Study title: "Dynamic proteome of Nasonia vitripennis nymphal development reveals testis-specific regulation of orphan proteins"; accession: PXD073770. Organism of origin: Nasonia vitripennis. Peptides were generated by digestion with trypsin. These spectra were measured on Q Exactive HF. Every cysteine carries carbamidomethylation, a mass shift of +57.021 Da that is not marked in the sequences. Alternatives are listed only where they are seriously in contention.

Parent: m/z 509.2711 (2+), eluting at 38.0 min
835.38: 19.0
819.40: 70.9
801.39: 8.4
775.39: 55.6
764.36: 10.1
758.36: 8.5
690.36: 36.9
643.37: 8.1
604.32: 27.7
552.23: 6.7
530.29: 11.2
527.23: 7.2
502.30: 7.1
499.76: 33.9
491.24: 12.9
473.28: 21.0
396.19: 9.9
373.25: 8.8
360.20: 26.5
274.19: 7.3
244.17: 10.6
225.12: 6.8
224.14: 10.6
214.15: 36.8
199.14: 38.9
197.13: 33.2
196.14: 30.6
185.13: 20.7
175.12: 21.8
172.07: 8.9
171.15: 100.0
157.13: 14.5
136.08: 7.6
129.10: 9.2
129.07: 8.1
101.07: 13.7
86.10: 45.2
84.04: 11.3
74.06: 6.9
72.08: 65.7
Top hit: VVEGMEVVR
Probability: 0.95
PTMs: none; Formula: C43H76N12O14S; Precursor error: -4.7 ppm; Share of listed intensity explained: 42%; Backbone bonds with an ion: 6 of 8; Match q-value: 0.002; Protein: Peptidyl-prolyl cis-trans isomerase (100121594, A0A7M7G6B9); Neutral mass: 1016.528 Da; Residues the ladder does not order: G4-M5
Matched peaks: 72.08 [Imm-V], 84.04 [Imm-E-H2O], 171.15 [a2], 175.12 [y1], 199.14 [b2], 274.19 [y2], 373.25 [y3], 502.30 [y4], 690.36 [y6], 801.39 [y7-H2O], 819.40 [y7]
Likely also present: LAACLMANR, charge 2, m/z 510.26; its peaks: 185.13 [b2], 360.20 [y3], 491.24 [y4], 604.32 [y5], 764.36 [y6], 835.38 [y7]